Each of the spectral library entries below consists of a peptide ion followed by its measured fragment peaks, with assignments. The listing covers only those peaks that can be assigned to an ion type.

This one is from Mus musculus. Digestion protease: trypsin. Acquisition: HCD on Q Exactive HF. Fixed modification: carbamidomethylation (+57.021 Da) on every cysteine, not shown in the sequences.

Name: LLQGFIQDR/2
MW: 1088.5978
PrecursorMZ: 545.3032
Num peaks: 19
120.080 36 Imm-F
158.092 9 y1-NH3
175.118 51 y1
186.087 6 QG internal
199.180 100 a2
227.174 29 b2
242.149 16 LQ internal
290.145 14 y2
318.179 5 GFI internal
333.153 7 QGF internal
418.201 33 y3
423.214 31 y7-H2O++
531.285 23 y4
678.356 17 y5
735.375 90 y6
845.422 10 y7-H2O
846.408 31 y7-NH3
863.432 76 y7
976.518 10 y8
Match probability: 0.99

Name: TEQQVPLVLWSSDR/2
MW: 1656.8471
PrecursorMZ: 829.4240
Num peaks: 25
159.091 6 Imm-W
175.118 20 y1
183.149 3 PL-CO internal
203.102 7 a2
211.143 6 PL internal
213.086 7 b2-H2O
228.133 9 QV internal
230.112 3 EQ-CO internal
231.097 14 b2
240.097 17 EQ-H2O internal
257.123 22 QQ internal
258.107 5 EQ internal
341.143 5 b3-H2O
356.191 3 QQV internal
359.153 12 b3
464.206 3 y4
487.212 17 b4
568.267 3 b5-H2O
586.278 6 b5
650.286 7 y5
763.366 9 y6
862.437 3 y7
1072.573 100 y9
1171.648 12 y10
1299.697 6 y11
Match probability: 0.99

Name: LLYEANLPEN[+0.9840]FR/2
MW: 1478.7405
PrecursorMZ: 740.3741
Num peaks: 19
120.081 40 Imm-F
136.075 61 Imm-Y
173.092 17 EA-CO internal
175.118 25 y1
199.180 31 a2
201.087 5 EA internal
227.100 9 PE internal
227.174 21 b2
228.134 4 NL internal
265.117 11 YE-CO internal
293.112 15 YE internal
322.186 100 y2
364.149 4 YEA internal
437.210 10 y3
663.305 31 y5
890.428 8 y7
961.464 16 y8
1090.521 15 y9
1253.568 12 y10
Match probability: 0.99

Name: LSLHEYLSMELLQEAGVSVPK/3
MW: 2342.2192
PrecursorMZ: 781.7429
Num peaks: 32
129.102 16 y1-H2O
130.086 7 y1-NH3
136.075 8 Imm-Y
147.112 16 y1
201.122 7 b2
226.154 13 y2-H2O
242.149 10 LQ internal
244.164 100 y2
258.107 14 QE internal
261.089 10 ME internal
343.234 12 y3
348.121 6 SME internal
430.263 15 y4
451.264 6 b4
580.307 18 b5
586.354 23 y6
602.287 15 b10++
657.391 26 y7
743.368 22 b6
769.415 16 y8-NH3
786.431 24 y8
856.454 35 b7
896.472 6 y9-H2O
897.468 17 y9-NH3
914.487 27 y9
925.472 19 b8-H2O
943.479 24 b8
1027.571 12 y10
1056.514 16 b9-H2O
1074.515 9 b9
1203.565 55 b10
1316.651 19 b11
Match probability: 0.99

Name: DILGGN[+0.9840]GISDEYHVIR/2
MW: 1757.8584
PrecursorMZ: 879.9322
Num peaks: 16
136.075 38 Imm-Y
175.118 49 y1
201.123 100 a2
229.118 73 b2
288.202 13 y2
298.137 8 ISD-H2O internal
316.149 9 ISD internal
342.203 10 b3
343.159 12 LGGN[+0.9840] internal
687.387 11 y5
816.429 29 y6
1018.490 47 y8
1188.581 27 y10
1303.617 25 y11
1360.635 12 y12
1417.662 32 y13
Match probability: 0.99